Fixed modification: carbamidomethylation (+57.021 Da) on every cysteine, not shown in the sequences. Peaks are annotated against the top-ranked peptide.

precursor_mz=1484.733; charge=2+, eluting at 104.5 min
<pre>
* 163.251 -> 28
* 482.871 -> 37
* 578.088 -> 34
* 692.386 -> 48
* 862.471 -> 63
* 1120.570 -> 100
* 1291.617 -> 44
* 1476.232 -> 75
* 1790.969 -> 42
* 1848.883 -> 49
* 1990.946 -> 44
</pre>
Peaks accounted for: 692.39 y5; 862.47 y7 +VA; 1120.57 y9 +EE; 1848.88 b18; 1476.23 p-17(2+)
Call: SLSSSPQAQPPRPAELSDEEVAELFQR [60%]
Neutral mass: 2967.451 Da

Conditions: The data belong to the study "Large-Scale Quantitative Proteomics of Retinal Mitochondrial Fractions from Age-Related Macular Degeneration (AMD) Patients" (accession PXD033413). Species: Homo sapiens. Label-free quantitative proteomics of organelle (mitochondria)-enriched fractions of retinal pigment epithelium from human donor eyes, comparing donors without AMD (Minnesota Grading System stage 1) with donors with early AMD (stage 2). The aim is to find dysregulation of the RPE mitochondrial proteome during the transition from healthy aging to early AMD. Recorded for this sample: material: retinal pigment epithelium, organelle-enriched fraction; clinical group: early AMD (Minnesota Grading System stage 2). Proteolysis: trypsin. Data acquired on Orbitrap Fusion Lumos.